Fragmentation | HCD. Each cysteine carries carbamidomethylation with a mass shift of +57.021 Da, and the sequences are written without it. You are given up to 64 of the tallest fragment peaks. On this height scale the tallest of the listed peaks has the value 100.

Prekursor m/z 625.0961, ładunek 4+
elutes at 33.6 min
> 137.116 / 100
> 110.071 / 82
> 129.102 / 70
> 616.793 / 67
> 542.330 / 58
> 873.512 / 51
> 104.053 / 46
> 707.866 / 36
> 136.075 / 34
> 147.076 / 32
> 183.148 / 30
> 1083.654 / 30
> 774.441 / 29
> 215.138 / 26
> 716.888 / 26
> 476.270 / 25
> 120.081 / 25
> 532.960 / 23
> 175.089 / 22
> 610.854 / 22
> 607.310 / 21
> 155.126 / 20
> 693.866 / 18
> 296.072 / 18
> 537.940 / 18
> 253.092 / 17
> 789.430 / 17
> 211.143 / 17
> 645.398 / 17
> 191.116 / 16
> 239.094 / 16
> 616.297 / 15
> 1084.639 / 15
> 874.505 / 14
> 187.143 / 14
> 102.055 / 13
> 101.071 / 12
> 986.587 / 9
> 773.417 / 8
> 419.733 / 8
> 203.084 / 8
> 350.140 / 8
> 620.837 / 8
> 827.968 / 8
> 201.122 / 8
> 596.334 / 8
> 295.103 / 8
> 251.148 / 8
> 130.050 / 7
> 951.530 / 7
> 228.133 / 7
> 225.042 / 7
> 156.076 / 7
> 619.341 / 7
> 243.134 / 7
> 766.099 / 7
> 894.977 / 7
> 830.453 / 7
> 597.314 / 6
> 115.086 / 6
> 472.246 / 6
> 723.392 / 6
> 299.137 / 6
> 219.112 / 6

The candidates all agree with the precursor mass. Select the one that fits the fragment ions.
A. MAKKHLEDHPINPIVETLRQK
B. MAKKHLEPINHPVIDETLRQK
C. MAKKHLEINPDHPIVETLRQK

The answer is C, MAKKHLEINPDHPIVETLRQK.

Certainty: firm
Fragment assignments: y5 = 645.398, y6 = 774.441, y7 = 873.512, y8 = 986.587, y9 = 1083.654, y9++ = 542.330, y10++ = 610.854, y12++ = 716.888, y14++ = 830.453, y15++ = 894.977, y20+++ = 789.430, b2 = 203.084, b5 = 596.334, b7++ = 419.733, b8 = 951.530, b8++ = 476.270, b12++ = 707.866, b12+++ = 472.246, y1-H2O = 129.102, a2 = 175.089, p-NH3++++ = 620.837, imm. Q = 101.071, imm. E = 102.055, imm. M = 104.053, imm. H = 110.071